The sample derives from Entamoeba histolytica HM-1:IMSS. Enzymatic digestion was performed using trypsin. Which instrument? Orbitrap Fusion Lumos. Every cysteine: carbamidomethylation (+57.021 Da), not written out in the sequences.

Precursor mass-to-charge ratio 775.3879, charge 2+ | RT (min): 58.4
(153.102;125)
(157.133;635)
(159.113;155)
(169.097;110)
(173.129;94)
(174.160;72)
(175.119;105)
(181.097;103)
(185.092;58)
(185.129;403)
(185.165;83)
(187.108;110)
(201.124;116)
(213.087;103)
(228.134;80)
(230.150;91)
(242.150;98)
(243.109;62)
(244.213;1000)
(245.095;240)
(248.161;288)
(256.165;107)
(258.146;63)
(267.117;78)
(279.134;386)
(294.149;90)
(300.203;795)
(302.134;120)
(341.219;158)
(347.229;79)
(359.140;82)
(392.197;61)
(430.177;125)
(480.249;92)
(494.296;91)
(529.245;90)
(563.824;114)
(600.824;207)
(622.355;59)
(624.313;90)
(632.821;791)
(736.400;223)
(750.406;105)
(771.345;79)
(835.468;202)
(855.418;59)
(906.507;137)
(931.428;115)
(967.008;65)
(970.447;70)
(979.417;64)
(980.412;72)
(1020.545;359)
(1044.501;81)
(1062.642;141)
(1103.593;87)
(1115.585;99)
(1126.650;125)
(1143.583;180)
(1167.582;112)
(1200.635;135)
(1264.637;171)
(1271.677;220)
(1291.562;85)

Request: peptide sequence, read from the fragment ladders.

A precursor at m/z 775.3879 with charge 2+ means a neutral mass of 1548.761 Da.

y series (read from the C-terminus; start 19.018, water plus a proton):
y2 248.161: +229.143 = a gap that could be K + T
y3 347.229: +99.068 = V
y4 494.296: +147.067 = F
y5 622.355: +128.059 = Q
y6 736.400: +114.045 = N
y7 835.468: +99.068 = V
y8 906.507: +71.039 = A
y9 1020.545: +114.038 = N
y10 1167.582: +147.037 = M(+15.99)
y11 1264.637: +97.055 = P
From the end of the y ladder to the whole peptide (MH+): 285.13 = a gap that could be E + R, or V + W

Partial sequence: [gap 285.13]PM[Oxidation]NAVNQFV[gap 229.143].

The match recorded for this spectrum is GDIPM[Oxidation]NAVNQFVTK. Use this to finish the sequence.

GDI accounts for the 285.13 gap (calc. 285.132).
TK accounts for the 229.143 gap (calc. 229.143).
The peptide's calculated mass is 1548.761 Da.

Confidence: very strong, 99%
Assignments:
ion	m/z
y2-H2O	230.150
y2	248.161
a3	258.146
y3	347.229
int PM[Oxidation]N	359.140
int PM[Oxidation]NA	430.177
y4	494.296
int PM[Oxidation]NAV	529.245
y11-CH4SO++	600.824
y5	622.355
y11-NH3++	624.313
y11++	632.821
y6	736.400
y7	835.468
y8	906.507
y9	1020.545
y10	1167.582
y11-CH4SO	1200.635
y11	1264.637